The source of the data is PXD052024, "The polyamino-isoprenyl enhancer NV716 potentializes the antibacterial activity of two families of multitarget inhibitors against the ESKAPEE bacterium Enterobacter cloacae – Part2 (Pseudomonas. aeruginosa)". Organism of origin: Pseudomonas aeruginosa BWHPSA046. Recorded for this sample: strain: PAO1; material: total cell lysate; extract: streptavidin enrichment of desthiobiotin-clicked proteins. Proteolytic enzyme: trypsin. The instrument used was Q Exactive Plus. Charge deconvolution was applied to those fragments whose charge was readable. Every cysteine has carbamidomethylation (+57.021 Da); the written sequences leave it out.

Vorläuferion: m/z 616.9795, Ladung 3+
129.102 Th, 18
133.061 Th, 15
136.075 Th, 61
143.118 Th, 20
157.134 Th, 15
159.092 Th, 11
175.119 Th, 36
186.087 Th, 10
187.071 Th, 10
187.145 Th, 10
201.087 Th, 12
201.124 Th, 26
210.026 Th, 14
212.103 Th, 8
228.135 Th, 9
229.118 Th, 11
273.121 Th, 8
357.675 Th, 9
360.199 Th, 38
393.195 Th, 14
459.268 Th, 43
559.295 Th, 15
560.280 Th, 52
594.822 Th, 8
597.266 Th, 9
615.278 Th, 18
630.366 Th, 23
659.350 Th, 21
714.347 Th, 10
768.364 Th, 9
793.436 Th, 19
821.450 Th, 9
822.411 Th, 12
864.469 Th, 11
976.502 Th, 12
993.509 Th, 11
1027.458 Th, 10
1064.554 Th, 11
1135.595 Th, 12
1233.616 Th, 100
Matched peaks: 175.119: y1 +R, 360.199: y3 +GQ, 459.268: y4 +V, 630.366: y5 +K(carb), 793.436: y6 +Y, 864.469: y7 +A, 993.509: y8 +E, 1064.554: y9 +A, 1135.595: y10 +A, 229.118: b2 +VE, 615.278: b6, 714.347: b7 +V, 976.502: y8-17, 559.295: y10-18^2, 597.266: b6-18, 768.364: b8-17, 201.124: a2, 186.087: internal-GQ, 201.087: internal-AE, 273.121: internal-SGQ, 136.075: imm Y
Assignment: VESGQNVAAEAYK(carb)VGQR
Reliability: 0.90
Modifications: carbamylation on K13
Elemental formula: C77H125N25O28
Theoretical neutral mass: 1847.9126 Da
Bond coverage: 11 of 16
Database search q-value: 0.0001